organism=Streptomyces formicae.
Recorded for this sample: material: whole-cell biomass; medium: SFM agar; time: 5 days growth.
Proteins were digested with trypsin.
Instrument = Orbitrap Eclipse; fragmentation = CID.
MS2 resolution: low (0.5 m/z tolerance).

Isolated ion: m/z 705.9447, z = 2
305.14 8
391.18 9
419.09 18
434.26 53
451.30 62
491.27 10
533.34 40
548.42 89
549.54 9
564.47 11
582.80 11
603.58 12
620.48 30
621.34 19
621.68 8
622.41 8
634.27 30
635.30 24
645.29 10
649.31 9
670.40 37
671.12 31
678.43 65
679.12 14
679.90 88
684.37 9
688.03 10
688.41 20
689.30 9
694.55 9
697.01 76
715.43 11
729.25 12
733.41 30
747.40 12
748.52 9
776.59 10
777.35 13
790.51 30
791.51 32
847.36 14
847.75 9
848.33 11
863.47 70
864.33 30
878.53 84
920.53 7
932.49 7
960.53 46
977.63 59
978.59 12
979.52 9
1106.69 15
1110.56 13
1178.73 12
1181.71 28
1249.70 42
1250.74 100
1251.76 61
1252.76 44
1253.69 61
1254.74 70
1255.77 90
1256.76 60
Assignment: [TMTpro]-EVSLGGLK[TMTpro]
Probability: 0.99
PTMs: a TMTpro tag on the N-terminus and a TMTpro tag on K8; Chemical formula: C51[13C]14H113N11[15N]4O18; Precursor mass error: +0.7 ppm; Share of listed intensity explained: 34%; Bond coverage: 7 of 7; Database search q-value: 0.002; Measured neutral mass: 1409.875 Da; Peptide ends: one end was not made by the enzyme; Stretches of unproven order: none
Assigned peaks: 451.30 y1 | 564.47 y2 | 678.43 y4 | 791.51 y5 | 878.53 y6 | 977.63 y7 | 434.26 b1 | 533.34 b2 | 620.48 b3 | 733.41 b4 | 790.51 b5 | 847.36 b6 | 960.53 b7 | 715.43 b4-H2O | 932.49 a7 | 697.01 prec-H2O(2+) | 978.59 y7 13C